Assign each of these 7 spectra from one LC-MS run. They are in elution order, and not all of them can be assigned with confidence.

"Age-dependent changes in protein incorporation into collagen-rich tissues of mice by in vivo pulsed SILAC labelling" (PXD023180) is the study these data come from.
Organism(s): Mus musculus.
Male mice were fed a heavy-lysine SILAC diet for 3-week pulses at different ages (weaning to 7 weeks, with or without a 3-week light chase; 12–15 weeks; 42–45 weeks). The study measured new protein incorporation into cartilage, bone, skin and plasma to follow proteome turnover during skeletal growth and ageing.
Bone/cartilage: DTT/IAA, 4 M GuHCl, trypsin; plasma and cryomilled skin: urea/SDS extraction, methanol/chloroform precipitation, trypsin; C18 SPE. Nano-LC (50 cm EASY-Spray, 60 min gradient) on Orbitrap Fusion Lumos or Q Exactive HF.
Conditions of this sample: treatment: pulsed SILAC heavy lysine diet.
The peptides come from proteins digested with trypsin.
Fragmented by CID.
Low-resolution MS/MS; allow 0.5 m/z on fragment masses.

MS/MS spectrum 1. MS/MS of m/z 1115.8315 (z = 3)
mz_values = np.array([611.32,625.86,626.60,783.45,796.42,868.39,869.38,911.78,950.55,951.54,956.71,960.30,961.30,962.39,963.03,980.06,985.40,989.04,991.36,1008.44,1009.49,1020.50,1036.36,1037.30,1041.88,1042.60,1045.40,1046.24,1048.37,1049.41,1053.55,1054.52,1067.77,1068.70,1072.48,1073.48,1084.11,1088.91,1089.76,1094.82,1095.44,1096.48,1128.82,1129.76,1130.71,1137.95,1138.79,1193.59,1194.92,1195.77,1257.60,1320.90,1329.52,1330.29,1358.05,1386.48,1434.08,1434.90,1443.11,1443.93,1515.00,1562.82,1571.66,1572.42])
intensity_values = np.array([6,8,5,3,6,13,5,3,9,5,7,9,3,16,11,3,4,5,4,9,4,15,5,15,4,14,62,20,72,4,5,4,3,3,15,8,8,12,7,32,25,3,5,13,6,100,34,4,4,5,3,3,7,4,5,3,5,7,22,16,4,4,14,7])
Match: GM[+15.9949]P[+15.9949]GSP[+15.9949]GGPGNDGKP[+15.9949]GPP[+15.9949]GSQGESGRPGP[+15.9949]P[+15.9949]GPSGPR (30%)
Assignments: 1137.95 y24^2, 1045.40 y22^2, 1443.11 y31^2, 962.39 y31^3, 1072.48 b12, 1571.66 y34^2, 960.30 y20^2, 950.55 y10, 625.86 y13^2, 1073.48 b12 M+1, 796.42 y8, 951.54 y10 M+1, 1515.00 y33^2, 1386.48 y30^2, 911.78 y19^2, 1257.60 b14

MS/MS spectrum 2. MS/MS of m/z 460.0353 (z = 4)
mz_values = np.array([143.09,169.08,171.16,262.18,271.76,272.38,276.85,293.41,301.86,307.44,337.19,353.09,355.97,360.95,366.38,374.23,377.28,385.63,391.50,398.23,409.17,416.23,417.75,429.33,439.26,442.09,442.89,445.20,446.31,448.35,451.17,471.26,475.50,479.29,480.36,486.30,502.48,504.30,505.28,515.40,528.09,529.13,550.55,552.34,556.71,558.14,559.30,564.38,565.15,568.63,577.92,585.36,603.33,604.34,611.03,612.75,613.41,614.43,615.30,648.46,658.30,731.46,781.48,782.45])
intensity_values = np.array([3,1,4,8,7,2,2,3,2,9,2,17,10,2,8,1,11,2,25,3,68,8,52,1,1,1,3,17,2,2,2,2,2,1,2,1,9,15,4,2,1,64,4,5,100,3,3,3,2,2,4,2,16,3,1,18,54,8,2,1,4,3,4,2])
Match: K[+6.0201]PAAAPAPAPAPAPAPAK[+6.0201]PK[+6.0201] (99%)
Bonds covered: 7 of 19; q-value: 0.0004
Assignments: 409.17 y13^3, 529.13 y11^2, 391.50 b9^2, 612.75 y13^2, 445.20 b5, 353.09 y11^3, 355.97 b8^2, 307.44 b7^2, 366.38 y3-H2O, 271.76 b6^2, 552.34 y5, 781.48 b9, 564.38 y12^2, 276.85 y5^2, 446.31 b5 M+1, 475.50 b11^2, 782.45 b9 M+1

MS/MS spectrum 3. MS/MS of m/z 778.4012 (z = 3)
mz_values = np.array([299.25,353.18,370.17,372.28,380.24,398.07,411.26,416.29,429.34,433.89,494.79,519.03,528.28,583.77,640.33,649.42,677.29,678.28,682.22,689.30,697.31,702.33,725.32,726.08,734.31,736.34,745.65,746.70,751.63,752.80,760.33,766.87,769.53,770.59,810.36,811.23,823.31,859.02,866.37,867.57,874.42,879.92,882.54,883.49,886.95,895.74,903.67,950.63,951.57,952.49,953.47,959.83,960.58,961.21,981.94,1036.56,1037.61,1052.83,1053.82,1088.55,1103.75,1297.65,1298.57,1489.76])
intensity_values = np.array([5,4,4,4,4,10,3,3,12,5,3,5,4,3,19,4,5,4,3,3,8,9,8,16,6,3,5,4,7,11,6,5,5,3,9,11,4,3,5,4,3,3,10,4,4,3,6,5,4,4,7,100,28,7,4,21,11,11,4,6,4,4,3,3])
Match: GTAGEP[+15.9949]GKAGERGLP[+15.9949]GPP[+15.9949]GAVGPAGK (65%)
Assignments: 959.83 y21^2, 1036.56 y12, 640.33 b14-H2O^2 or y21^3, 726.08 y24^3 or b16-NH3^2, 429.34 y5, 1052.83 y23^2, 1037.61 y12 M+1, 398.07 b5-H2O, 810.36 y18^2, 702.33 y23^3, 725.32 b16-H2O^2, 734.31 b16^2, 866.37 y10, 769.53 y9, 528.28 y6, 372.28 y4, 1297.65 b14, 649.42 b14^2, 1298.57 b14 M+1, 874.42 y19^2, 416.29 b5, 411.26 y5-H2O

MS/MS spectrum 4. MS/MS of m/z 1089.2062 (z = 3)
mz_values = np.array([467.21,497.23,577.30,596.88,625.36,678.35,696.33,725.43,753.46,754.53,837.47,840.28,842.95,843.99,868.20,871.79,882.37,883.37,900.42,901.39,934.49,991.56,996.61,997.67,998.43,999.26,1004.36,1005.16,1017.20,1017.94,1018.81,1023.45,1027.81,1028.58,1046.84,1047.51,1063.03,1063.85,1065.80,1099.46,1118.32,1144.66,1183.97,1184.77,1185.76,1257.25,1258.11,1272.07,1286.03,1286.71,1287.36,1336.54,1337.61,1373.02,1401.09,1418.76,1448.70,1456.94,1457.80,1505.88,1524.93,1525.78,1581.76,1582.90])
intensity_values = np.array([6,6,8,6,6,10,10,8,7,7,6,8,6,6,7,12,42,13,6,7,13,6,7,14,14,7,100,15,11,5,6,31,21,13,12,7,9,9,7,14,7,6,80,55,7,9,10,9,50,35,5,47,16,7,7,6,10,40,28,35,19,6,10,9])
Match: unknown

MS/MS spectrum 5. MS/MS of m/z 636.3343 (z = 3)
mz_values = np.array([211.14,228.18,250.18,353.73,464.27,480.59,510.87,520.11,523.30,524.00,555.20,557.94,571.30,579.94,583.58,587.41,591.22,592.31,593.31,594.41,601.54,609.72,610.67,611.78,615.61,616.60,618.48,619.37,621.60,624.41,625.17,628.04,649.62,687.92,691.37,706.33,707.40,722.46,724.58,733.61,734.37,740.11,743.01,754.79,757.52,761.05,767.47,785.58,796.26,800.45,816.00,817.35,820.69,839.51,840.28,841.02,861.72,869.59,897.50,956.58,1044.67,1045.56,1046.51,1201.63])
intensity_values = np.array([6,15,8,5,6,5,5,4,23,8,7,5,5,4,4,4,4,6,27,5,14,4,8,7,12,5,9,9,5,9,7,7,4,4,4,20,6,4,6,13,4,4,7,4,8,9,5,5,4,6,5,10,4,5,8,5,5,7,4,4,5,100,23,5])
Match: LDNVSHTPSSYIETLPK[+6.0201] (98%)
Bonds covered: 10 of 16; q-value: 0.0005
Assignments: 593.31 y5, 706.33 y6, 601.54 b11^2, 733.61 y13^2, 840.28 y15^2, 250.18 y2, 707.40 y6 M+1, 211.14 b2-H2O, 464.27 y4, 767.47 b7, 594.41 y5 M+1, 621.60 y11^2, 1201.63 b11, 897.50 y16^2, 722.46 b13^2, 956.58 y8

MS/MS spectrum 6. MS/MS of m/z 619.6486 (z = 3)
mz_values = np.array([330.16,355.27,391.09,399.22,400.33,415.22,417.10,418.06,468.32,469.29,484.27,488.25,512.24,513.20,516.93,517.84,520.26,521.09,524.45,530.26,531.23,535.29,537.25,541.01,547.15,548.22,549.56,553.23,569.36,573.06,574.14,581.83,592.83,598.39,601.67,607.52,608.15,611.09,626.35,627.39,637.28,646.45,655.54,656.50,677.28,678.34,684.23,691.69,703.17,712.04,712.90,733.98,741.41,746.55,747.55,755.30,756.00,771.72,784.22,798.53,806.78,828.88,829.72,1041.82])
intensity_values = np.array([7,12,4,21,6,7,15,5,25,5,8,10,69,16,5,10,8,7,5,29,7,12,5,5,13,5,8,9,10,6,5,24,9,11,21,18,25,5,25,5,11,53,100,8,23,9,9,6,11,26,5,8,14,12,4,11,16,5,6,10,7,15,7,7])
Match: EAFSLFDK[+6.0201]DGDGTITTK[+6.0201] (99%)
Bonds covered: 12 of 16; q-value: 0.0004
Assignments: 655.54 y12^2, 646.45 y12-H2O^2, 530.26 b9^2 or b5-H2O, 712.04 y13^2, 468.32 y4, 626.35 y6, 581.83 y11^2, 677.28 b6-H2O, 607.52 b11-H2O^2, 828.88 y15^2, 417.10 b4-H2O, 741.41 y7, 355.27 y3, 755.30 y14^2, 798.53 y8, 569.36 y5, 553.23 y15^3, 678.34 b6-H2O M+1, 520.26 a5, 330.16 b3-H2O, 469.29 y4 M+1, 627.39 y6 M+1, 524.45 y10^2, 418.06 b4-H2O M+1

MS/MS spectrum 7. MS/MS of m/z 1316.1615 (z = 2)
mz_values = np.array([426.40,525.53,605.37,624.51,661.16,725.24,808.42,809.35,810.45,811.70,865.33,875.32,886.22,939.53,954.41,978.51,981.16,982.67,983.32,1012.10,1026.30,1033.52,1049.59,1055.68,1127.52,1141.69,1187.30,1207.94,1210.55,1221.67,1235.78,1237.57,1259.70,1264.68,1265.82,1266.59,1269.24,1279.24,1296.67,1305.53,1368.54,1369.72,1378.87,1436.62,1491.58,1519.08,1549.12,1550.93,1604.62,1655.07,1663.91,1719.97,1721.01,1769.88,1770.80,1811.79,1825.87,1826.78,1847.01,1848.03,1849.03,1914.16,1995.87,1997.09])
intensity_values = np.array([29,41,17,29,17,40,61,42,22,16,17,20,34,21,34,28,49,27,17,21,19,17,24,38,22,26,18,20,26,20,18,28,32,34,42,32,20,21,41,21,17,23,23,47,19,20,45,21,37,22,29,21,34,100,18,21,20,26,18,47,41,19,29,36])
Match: FDGFGGGFGAGLGGGLGGGIGDGLLVGSEK[+6.0201] (60%)
Assignments: 808.42 y8, 1549.12 y18, 525.53 y5, 1055.68 a12, 1264.68 y14, 426.40 y4, 1207.94 y13, 1026.30 y24^2, 1847.01 y22